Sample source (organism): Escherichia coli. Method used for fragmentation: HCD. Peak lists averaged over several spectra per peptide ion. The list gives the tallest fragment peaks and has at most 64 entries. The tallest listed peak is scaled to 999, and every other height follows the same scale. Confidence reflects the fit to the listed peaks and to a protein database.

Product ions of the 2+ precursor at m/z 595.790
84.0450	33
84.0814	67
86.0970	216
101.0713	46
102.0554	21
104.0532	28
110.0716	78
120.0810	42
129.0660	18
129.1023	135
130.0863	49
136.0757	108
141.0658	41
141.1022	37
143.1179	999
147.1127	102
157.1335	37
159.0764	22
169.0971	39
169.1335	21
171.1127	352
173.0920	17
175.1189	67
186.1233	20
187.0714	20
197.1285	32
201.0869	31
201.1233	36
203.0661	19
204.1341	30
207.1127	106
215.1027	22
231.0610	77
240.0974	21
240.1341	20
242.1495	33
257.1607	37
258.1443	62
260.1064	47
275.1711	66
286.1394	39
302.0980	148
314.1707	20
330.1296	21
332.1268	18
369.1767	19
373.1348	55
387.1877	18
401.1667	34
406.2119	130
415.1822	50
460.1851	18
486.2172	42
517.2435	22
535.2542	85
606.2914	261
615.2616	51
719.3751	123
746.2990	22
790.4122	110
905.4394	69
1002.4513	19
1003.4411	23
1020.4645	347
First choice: AVN[Deamidated]DAIAEMQK
Certainty: secure
Also possible: none found
Modifications: deamidation on N3
Protein match: L-cystine-binding protein TcyJ (tcyJ, P0AEM9)
Location: 238-248
Order taken from the database: A1-V2
Fragment annotation:
84.05 Imm-E-H2O
84.08 Imm-K-NH3
86.10 Imm-L/I
101.07 Imm-Q
102.06 Imm-E
104.05 Imm-M
129.10 y1-H2O
130.09 y1-NH3
143.12 a2
147.11 y1
159.08 int DA-CO
171.11 b2
173.09 int AE-CO
187.07 int DA
201.09 int AE
203.07 int N[Deamidated]D-CO
215.10 int VN[Deamidated]
231.06 int N[Deamidated]D
257.16 y2-H2O
258.14 a3
260.11 int MQ
275.17 y2
286.14 b3
302.10 int N[Deamidated]DA
314.17 int IAE
330.13 int VN[Deamidated]D
332.13 int AEM
401.17 b4
406.21 y3
415.18 int N[Deamidated]DAI
460.19 int AEMQ
517.24 y4-H2O
535.25 y4
606.29 y5
719.38 y6
790.41 y7
905.44 y8
1002.45 y9-H2O
1003.44 y9-NH3
1020.46 y9